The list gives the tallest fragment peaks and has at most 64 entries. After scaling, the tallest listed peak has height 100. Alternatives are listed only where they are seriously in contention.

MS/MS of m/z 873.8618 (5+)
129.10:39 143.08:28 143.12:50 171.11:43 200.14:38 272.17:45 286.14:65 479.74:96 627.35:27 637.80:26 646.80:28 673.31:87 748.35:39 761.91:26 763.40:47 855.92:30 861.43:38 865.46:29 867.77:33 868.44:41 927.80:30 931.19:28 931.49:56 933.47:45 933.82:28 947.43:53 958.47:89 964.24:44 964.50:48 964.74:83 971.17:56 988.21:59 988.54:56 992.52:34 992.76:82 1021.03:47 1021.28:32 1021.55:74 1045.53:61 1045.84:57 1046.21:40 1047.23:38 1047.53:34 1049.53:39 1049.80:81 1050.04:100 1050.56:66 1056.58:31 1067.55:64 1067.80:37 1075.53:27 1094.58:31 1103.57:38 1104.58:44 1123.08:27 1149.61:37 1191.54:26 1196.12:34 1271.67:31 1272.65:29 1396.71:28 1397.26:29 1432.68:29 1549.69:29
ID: VADLIDANAEKLAMIETLDNGKPIRETTGIDVPLSSDHFR - 60%
Fragment matches: 143.12 (a2), 171.11 (b2), 286.14 (b3), 479.74 (y8 2+), 627.35 (b12 2+), 748.35 (y6), 861.43 (y7), 865.46 (b9-H2O), 958.47 (y8), 1103.57 (b31 3+), 1104.58 (y20-NH3 2+)

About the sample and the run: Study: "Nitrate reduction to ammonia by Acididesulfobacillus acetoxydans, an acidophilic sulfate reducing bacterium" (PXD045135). The biological material was derived from Acididesulfobacillus acetoxydans. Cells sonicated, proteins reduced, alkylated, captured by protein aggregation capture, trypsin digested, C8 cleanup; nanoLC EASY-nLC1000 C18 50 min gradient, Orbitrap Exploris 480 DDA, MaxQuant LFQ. Digestion enzyme: trypsin. Setup: Orbitrap Exploris 480, HCD.